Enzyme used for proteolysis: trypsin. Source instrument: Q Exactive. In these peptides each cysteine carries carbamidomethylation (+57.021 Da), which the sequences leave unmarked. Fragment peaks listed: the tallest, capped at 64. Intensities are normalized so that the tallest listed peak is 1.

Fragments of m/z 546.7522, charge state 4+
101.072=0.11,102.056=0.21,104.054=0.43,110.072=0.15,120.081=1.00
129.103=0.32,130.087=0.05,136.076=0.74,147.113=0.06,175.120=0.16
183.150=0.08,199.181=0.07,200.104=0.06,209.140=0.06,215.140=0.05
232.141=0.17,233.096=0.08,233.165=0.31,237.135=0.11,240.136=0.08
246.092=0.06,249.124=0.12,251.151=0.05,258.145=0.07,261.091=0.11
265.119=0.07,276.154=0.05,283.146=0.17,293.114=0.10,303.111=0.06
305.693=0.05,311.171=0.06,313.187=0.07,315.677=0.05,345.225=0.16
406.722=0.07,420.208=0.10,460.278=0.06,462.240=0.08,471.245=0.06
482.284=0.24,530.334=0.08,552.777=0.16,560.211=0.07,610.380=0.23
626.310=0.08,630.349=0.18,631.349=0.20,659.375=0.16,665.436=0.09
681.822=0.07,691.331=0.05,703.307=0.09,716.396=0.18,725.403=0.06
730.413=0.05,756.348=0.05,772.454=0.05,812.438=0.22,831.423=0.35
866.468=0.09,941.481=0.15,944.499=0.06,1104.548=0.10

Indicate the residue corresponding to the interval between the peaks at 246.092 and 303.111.
They sit 57.019 apart, and that matches glycine (G) (residue mass 57.021).

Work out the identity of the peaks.
120.081 immonium F, 136.076 immonium Y, 104.054 immonium M, 482.284 y4, 610.380 y5, 812.438 y7, 102.056 immonium E, 232.141 y2, 552.777 y9^2, 175.120 y1, 345.225 y3, 941.481 y8, 110.072 immonium H, 261.091 int(ME), 101.072 immonium Q, 1104.548 y9, 293.114 int(YE), 626.310 y10^2, 462.240 y8-H2O^2, 233.096 int(ME-CO), 265.119 int(YE-CO), 681.822 y11-H2O^2, 406.722 y7^2, 560.211 b5, 725.403 y6, 471.245 y8^2, 246.092 b2, 303.111 b3, 251.151 int(HL), 756.348 y12^2, 305.693 y5^2

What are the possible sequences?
{"MNGQELMEFYESDKHLGR": 0.99}

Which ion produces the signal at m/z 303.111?
That peak, m/z 303.111, is b3: the first 3 residues (MNG), charge 1+.

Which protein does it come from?
phenylalanine--tRNA ligase (NCU08888, Q1K6A2), residues 183 to 200.

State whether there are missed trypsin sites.
1, C-terminal to K14.

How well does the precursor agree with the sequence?
Theory gives m/z 546.7517; the error is then +1.0 ppm.